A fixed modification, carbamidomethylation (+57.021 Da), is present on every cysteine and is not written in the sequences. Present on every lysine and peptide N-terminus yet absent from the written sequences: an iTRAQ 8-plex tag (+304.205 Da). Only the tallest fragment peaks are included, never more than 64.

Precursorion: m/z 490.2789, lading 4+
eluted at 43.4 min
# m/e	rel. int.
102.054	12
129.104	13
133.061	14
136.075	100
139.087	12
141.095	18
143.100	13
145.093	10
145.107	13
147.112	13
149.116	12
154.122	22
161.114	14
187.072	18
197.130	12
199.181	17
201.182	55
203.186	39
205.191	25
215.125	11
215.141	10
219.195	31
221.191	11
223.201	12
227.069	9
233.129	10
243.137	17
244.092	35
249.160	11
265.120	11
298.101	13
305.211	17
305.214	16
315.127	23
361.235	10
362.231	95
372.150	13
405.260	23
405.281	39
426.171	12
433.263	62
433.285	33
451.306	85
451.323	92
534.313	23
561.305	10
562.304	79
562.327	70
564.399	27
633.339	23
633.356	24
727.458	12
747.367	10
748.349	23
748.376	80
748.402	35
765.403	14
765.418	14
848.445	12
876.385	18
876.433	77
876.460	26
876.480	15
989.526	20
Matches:
1. GAEADQIIEYLK 0.99
Modified residues: only the fixed ones
Formula: C74[13C]14H144N20[15N]2O27
Cleavages seen: 10 of 11
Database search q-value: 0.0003
Protein match: tRNA-binding domain-containing protein (AIMP1, A0ABI7ZJ97)
Protein's organism: Felis catus
Measured neutral mass: 1957.086 Da
Order not shown by the fragments: I8-E9
Assigned peaks: y1 +K = 451.323, y2 +L = 564.399, y3 +Y = 727.458, b1 +G = 362.231, b2 +A = 433.263, b3 +E = 562.304, b4 +A = 633.356, b5 +D = 748.376, b6 +Q = 876.433, b7 +I = 989.526, a2 = 405.281, a3 = 534.313, internal AD = 187.072, internal DQ = 244.092, internal ADQ = 315.127, imm. E = 102.054, imm. Y = 136.075, tag ion = 305.211

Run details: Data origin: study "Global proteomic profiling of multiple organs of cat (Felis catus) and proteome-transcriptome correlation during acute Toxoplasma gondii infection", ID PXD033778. Taxon: Felis catus. Conditions of this sample: time: 7 days post-infection. The digestion used trypsin. Instrument: TripleTOF 5600.